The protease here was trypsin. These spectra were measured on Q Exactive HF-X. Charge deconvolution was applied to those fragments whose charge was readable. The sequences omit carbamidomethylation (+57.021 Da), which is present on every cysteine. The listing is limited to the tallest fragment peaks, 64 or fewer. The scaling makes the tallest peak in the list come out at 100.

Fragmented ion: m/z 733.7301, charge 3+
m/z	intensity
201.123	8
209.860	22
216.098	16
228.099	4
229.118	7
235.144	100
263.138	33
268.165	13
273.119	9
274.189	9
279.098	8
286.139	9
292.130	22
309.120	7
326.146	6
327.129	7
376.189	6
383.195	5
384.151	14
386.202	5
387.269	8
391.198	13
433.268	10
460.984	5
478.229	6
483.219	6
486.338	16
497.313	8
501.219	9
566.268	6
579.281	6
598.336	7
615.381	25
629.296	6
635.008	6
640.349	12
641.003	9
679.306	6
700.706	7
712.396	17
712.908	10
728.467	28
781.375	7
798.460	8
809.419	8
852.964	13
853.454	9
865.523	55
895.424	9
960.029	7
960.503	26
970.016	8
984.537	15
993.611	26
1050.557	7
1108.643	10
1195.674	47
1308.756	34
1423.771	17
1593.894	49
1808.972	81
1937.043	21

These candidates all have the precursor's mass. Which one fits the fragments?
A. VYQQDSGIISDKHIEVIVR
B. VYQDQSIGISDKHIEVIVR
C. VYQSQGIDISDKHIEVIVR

C - VYQSQGIDISDKHIEVIVR.

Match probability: 99%
Peak labels:
y2 +VR: 274.19
y3 +I: 387.27
y4 +V: 486.34
y5 +E: 615.38
y6 +I: 728.47
y7 +H: 865.52
y7^2+: 433.27
y8 +K: 993.61
y8^2+: 497.31
y9 +D: 1108.64
y10 +S: 1195.67
y10^2+: 598.34
y11 +I: 1308.76
y12 +D: 1423.77
y12^2+: 712.40
y14 +GI: 1593.89
y16 +SQ: 1808.97
y17 +Q: 1937.04
y18^2+ +Y: 1050.56
y18^3+: 700.71
b2 +VY: 263.14
b3 +Q: 391.20
b4 +S: 478.23
y15-NH3^2+: 852.96
y17-H2O^2+: 960.03
y17-NH3^2+: 960.50
a2: 235.14
int. IS: 201.12
int. QS: 216.10
int. ID: 229.12
int. SQG: 273.12
int. GID: 286.14
int. YQ: 292.13
int. SQGI: 386.20